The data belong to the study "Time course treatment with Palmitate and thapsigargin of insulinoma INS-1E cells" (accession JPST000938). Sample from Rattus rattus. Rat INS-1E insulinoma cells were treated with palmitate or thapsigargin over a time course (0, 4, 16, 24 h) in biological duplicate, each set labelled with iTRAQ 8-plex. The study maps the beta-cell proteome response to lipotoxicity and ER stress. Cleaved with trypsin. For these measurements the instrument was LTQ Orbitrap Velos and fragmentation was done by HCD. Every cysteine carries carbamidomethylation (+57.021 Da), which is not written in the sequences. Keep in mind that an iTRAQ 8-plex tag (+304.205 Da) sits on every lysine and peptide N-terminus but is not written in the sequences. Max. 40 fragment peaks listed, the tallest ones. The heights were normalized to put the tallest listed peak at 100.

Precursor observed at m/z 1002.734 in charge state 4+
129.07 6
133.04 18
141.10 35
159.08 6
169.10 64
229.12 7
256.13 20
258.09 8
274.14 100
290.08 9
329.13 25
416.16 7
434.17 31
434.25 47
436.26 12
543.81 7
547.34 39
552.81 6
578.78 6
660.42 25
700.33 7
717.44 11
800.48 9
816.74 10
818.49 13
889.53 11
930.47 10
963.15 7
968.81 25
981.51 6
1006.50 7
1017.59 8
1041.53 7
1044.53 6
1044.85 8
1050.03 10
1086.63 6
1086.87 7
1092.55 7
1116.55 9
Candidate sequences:
1. EILGTAQSVGCNVDGRHPHDIIDDINSGAVECPAS	99%
Mods: only the fixed ones
Molecular formula: C159[13C]7H267N50[15N]O60S2
Neutral mass: 4006.907 Da
Peaks accounted for:
  129.07 int(GA)
  133.04 C(cam) immonium
  141.10 int(PA-CO)
  159.08 y2-H2O
  169.10 int(PA)
  229.12 int(DI)
  256.13 y3-H2O
  258.09 int(CP)
  274.14 y3
  290.08 int(EC)
  329.13 int(CPA)
  416.16 y4-H2O
  434.17 y4
  434.25 b1
  547.34 b2
  660.42 b3
  717.44 b4
  800.48 b5-H2O
  816.74 b20³⁺
  818.49 b5
  889.53 b6
  930.47 b23³⁺
  968.81 b24³⁺
  981.51 b16²⁺
  1006.50 b25³⁺
  1017.59 b7
  1041.53 b17-NH3²⁺
  1044.53 b26³⁺
  1044.85 b26³⁺ M+1
  1050.03 b17²⁺
  1092.55 b28³⁺